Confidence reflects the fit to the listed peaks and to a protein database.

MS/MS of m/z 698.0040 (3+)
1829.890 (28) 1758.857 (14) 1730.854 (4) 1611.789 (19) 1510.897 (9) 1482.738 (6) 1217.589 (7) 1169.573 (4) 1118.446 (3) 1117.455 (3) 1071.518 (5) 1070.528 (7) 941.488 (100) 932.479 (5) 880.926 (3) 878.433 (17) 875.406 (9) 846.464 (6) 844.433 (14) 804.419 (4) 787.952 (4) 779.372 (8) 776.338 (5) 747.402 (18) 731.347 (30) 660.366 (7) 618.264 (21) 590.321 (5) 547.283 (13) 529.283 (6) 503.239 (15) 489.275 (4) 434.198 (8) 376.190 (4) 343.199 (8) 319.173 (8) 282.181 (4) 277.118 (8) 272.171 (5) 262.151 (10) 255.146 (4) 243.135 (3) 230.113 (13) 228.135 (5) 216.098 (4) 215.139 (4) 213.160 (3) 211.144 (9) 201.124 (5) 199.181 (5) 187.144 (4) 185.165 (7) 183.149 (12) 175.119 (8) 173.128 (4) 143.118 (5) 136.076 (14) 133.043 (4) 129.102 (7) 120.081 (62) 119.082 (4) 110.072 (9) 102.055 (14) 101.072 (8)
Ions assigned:
- y1, 175.12
- y2, 272.17
- y4, 503.24
- y5, 618.26
- y6, 731.35
- y7, 844.43
- y8, 941.49
- y9, 1070.53
- y10, 1217.59
- b2, 230.11
- b3, 343.20
- b6, 776.34
- b7, 875.41
- y2-NH3, 255.15
- PL-CO internal, 183.15
- PL internal, 211.14
- FE internal, 277.12
- imm. Q, 101.07
- imm. E, 102.06
- imm. F, 120.08
- imm. C(cam), 133.04
Best candidate: TQLWSC[+57.0215]VFEPLLDC[+57.0215]APR (very high)
Elemental formula: C93H142N24O27S2
Monoisotopic mass: 2090.9918 Da
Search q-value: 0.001
From protein: Leucine-rich repeat and WD repeat-containing protein 1 (LRWD1, A0A8V1AHE4)
Residues: 548-564
Protein's organism: Gallus gallus
Observed mass: 2090.990 Da

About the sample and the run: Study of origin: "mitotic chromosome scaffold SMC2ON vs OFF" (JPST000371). The sample originates from Gallus gallus. Mitotic chromosome scaffolds isolated from SILAC-labelled cells with SMC2 on or off, mixed, digested and analysed by LC-MS/MS with HCD on an LTQ Orbitrap Velos. Experimental condition: material: mitotic chromosome scaffold; silac mix: SMC2 on versus SMC2 off. Digest: trypsin. Recorded on LTQ Orbitrap Velos.